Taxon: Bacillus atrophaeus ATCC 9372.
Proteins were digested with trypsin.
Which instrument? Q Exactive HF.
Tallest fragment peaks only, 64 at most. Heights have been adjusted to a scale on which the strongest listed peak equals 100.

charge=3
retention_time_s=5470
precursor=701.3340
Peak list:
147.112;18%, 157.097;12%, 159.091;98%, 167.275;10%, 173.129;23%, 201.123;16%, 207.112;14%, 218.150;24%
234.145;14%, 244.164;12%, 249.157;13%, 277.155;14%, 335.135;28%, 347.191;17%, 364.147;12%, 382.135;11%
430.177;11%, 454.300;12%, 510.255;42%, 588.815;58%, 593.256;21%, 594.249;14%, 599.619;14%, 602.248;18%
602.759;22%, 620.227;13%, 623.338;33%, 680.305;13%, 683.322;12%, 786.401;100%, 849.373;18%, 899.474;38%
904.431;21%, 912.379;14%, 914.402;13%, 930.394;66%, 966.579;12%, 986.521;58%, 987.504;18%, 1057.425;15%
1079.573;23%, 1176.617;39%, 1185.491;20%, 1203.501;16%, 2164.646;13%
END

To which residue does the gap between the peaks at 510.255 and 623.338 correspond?
The gap comes to 113.083. The residue that fits is leucine or isoleucine (L/I), residue mass 113.084.

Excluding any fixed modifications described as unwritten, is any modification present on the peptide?
Nope.

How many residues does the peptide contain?
Residues: 17.

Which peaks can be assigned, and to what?
y6 at 786.401; Imm-W at 159.091; b8 at 930.394; y8 at 986.521; y4 at 510.255; y7 at 899.474; y5 at 623.338; y2 at 218.150; b10-H2O²⁺ at 593.256; b10-H2O at 1185.491; b10²⁺ at 602.248; y1 at 147.112; y3 at 347.191; y2-NH3 at 201.123; b10 at 1203.501; b8-H2O at 912.379; int. IY at 277.155; int. IY-CO at 249.157; int. YEA at 364.147; int. DHE at 382.135; b7²⁺ at 430.177

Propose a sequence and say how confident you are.
KFDHEDSAWSIYLYEAK, almost certain, 99%

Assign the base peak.
m/z 786.401 is identified as y6, representing the last 6 residues (YLYEAK), charge 1+.